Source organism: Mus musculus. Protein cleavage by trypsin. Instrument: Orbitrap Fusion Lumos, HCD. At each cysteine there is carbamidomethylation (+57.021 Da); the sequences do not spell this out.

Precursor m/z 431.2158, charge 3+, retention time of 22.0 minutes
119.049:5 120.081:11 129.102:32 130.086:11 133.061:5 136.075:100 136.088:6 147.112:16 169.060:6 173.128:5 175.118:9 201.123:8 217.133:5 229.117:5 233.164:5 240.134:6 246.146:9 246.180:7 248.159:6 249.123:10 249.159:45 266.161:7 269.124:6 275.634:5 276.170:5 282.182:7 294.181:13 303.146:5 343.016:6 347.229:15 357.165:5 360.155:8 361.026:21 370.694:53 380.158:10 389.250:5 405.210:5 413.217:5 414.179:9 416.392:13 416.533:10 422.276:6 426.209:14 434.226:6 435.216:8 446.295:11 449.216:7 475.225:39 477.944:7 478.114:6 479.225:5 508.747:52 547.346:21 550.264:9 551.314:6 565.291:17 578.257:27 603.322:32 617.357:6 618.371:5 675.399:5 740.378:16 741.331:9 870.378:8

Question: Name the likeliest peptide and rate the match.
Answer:
1. YREEYEKFK	near certain, 99%

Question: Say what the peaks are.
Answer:
| m/z | ion |
|---|---|
| 136.075 | imm(Y) |
| 129.102 | y1-H2O |
| 578.257 | b4 |
| 147.112 | y1 |
| 294.181 | y2 |
| 120.081 | imm(F) |
| 130.086 | y1-NH3 |
| 741.331 | b5 |
| 550.264 | a4 |
| 870.378 | b6 |
| 449.216 | b3 |
| 551.314 | y4 |
| 422.276 | y3 |
| 276.170 | y2-H2O |
| 413.217 | y6-H2O(2+) |
| 303.146 | b2-NH3 |

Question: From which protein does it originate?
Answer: Nebulin (Neb, A0A571BF58), residues 5464 to 5472.

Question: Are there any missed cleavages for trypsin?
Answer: Yes, 2; the enzyme did not cut after R2 and K7.

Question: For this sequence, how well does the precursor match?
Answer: Referenced to the computed m/z of 431.2154, the error is +0.9 ppm.